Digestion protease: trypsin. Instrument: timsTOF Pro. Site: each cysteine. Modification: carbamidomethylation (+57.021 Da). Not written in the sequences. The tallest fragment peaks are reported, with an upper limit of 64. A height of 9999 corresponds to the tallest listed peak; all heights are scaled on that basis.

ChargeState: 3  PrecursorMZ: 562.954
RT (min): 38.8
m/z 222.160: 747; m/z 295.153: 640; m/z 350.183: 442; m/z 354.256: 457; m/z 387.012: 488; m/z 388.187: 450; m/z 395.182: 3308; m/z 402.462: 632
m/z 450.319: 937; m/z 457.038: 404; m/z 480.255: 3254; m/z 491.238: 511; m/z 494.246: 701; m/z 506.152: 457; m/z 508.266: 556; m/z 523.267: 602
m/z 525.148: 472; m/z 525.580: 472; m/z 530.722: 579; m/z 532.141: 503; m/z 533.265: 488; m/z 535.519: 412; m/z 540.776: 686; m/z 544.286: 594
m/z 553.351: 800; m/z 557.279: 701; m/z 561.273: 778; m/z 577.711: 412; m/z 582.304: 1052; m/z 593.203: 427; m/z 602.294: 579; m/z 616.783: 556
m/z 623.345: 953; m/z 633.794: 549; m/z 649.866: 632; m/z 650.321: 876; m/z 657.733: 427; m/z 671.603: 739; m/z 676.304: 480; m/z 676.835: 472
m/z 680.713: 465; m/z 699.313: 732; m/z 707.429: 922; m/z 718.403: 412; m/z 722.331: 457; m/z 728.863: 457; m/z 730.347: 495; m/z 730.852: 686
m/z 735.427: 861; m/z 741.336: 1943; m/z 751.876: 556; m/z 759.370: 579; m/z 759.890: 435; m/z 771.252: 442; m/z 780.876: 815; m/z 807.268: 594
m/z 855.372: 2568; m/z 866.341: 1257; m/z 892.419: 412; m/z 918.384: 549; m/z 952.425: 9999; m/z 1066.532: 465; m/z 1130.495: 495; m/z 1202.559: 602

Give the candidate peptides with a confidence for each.
* KVWAHLPNCTSAFR, 0.99

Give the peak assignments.
y8 (952.425); internal-WAH (395.182); y4 (480.255); y7 (855.372); y6 (741.336); a6 (707.429); b6 (735.427); internal-VWAH (494.246); precursor-NH3+++ (557.279); y12++ iso1 (730.852); y10 (1202.559); internal-WAHL (508.266); y12++ (730.347); y9++ (533.265); b6-NH3 (718.403)

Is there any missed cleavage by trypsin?
Missed cleavage count: 1; located after K1.